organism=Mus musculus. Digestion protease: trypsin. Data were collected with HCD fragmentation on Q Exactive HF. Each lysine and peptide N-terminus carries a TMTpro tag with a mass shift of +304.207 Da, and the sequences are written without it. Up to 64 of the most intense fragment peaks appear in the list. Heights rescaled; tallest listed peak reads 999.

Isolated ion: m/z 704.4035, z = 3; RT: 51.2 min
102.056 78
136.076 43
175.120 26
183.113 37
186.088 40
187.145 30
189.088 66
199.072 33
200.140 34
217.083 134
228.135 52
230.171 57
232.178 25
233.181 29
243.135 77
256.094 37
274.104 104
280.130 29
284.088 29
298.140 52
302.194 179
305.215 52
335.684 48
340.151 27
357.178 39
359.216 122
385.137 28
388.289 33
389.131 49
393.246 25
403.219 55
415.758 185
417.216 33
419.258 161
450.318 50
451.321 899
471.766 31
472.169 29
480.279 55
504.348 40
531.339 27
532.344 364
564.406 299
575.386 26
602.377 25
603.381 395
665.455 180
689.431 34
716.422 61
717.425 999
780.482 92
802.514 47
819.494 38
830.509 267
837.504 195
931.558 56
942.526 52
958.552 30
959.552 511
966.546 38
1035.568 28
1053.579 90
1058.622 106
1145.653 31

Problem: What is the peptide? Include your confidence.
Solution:
1. NLANLEVSEGDTIK (99%)

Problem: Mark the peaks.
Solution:
imm E: 102.056
int(AN): 186.088
int(SE-28): 189.088
int(SE-18): 199.072
int(NL-28): 200.140
int(SE): 217.083
int(NL): 228.135
int(LE): 243.135
int(SEG-18): 256.094
int(SEG): 274.104
cleaved tag: 305.215
int(NLE): 357.178
int(SEGD): 389.131
b1: 419.258
y1: 451.321
a2: 504.348
b2: 532.344
y2: 564.406
a3: 575.386
b3: 603.381
y3: 665.455
a4: 689.431
b4: 717.425
y4: 780.482
a5: 802.514
y5-18: 819.494
b5: 830.509
y5: 837.504
a6: 931.558
b6-17: 942.526
b6: 959.552
y6: 966.546
y7-18: 1035.568
y7: 1053.579
b7: 1058.622
b8: 1145.653

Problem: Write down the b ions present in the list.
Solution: b1, b2, b3, b4, b5, b6, b7 and b8.

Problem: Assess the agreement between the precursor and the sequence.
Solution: Since the calculated m/z is 704.3995, the error works out to +5.7 ppm.

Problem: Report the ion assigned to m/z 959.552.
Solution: m/z 959.552, ion b6, the first 6 residues (NLANLE), charge 1+.

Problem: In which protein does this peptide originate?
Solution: Titin (Ttn, A2ASS6), residues 14257 to 14270.